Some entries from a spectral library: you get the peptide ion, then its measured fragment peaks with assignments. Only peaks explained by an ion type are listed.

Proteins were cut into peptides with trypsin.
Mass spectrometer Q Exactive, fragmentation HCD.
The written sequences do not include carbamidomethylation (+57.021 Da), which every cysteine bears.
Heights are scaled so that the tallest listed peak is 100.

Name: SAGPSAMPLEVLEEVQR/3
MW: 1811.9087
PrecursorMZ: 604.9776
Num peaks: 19
131.0816 29 a2
159.0764 13 b2
175.1191 81 y1
286.1516 15 y2-NH3
295.1406 13 b4-H2O
303.1779 15 y2
340.1867 31 int. PLE
402.2462 36 y3
453.2101 21 b6-H2O
531.2903 67 y4
584.2483 14 b7-H2O
602.2599 28 b7
642.3244 15 y5-H2O
660.3314 100 y5
773.4167 93 y6
872.4871 49 y7
941.4440 17 b10
1001.5264 25 y8
1211.6659 29 y10
Confidence: 0.99

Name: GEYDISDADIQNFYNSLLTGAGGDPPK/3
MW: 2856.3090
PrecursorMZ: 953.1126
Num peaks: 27
212.1028 3 int. TGA-H2O
230.1139 5 int. TGA
244.1661 19 y2
270.1095 3 int. GDP
300.1555 6 int. ADI
302.0991 5 int. DAD
316.1514 4 int. DIS
323.2079 8 y3-H2O
341.2188 100 y3
357.1780 12 int. DIQ
389.1302 6 int. SDAD
428.2146 24 int. ADIQ
465.1619 13 b4
513.2706 3 y5
550.2524 4 a5
570.2889 8 y6
578.2468 6 b5
641.3279 3 y7
665.2769 3 b6
698.3497 19 y8
781.3808 4 y9-H2O
799.3972 22 y9
912.4797 13 y10
1025.5649 6 y11
1112.5985 3 y12
1226.6426 3 y13
1389.6910 4 y14
Confidence: 0.98

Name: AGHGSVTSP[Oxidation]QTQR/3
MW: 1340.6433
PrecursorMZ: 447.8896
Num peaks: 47
101.0716 10 a2
110.0718 34 immonium H
112.0875 6 immonium R-NH3
158.0927 13 y1-NH3
167.0930 5 int. GH-CO
171.0767 17 int. TS-H2O
173.1288 5 int. VT-CO
175.1192 39 y1
189.0873 7 int. TS
195.0879 14 int. GH
201.1238 6 int. VT
214.1190 15 int. P[Oxidation]Q-CO
230.1138 6 int. QT
242.1136 24 int. P[Oxidation]Q
248.1145 9 b3-H2O
257.6406 6 y4-H2O++
264.1093 4 int. HGS-H2O
266.1250 15 b3
282.1196 8 int. HGS
286.1520 6 y2-NH3
296.6461 9 b7-H2O++
303.1776 7 y2
305.6516 8 b7++
314.1648 17 y5-H2O++
314.6562 36 y5-NH3++
323.1474 12 b4
323.1696 87 y5++
339.1417 6 int. GHGS
381.1890 4 int. HGSV
387.1989 5 y3-NH3
392.1682 21 b5-H2O
404.2257 73 y3
410.1791 22 b5
481.2527 14 a6
491.2368 26 b6-H2O
509.2477 23 b6
514.2737 12 y4-H2O
515.2573 29 y4-NH3
532.2847 54 y4
592.2853 26 b7-H2O
610.2952 14 b7
627.3214 9 y5-H2O
628.3054 15 y5-NH3
645.3323 100 y5
679.3176 11 b8-H2O
697.3289 5 b8
732.3631 21 y6
Confidence: 0.90

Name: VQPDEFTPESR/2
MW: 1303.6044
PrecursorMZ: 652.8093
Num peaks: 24
102.0555 14 immonium E
112.0873 6 immonium R-NH3
120.0811 12 immonium F
158.0924 11 y1-NH3
175.1192 36 y1
200.1395 4 a2
211.1080 39 b2-NH3
228.1345 37 b2
245.1245 5 y2-NH3
262.1512 54 y2
314.1350 5 int. PES
342.1297 17 int. PDE
391.1933 6 y3
471.2201 16 y4-NH3
488.2473 38 y4
489.1991 5 int. PDEF
539.2446 9 y9++
589.2949 25 y5
594.2707 9 y10-H2O++
736.3622 26 y6
847.3953 8 y7-H2O
865.4056 43 y7
980.4325 34 y8
1077.4857 100 y9
Confidence: 0.99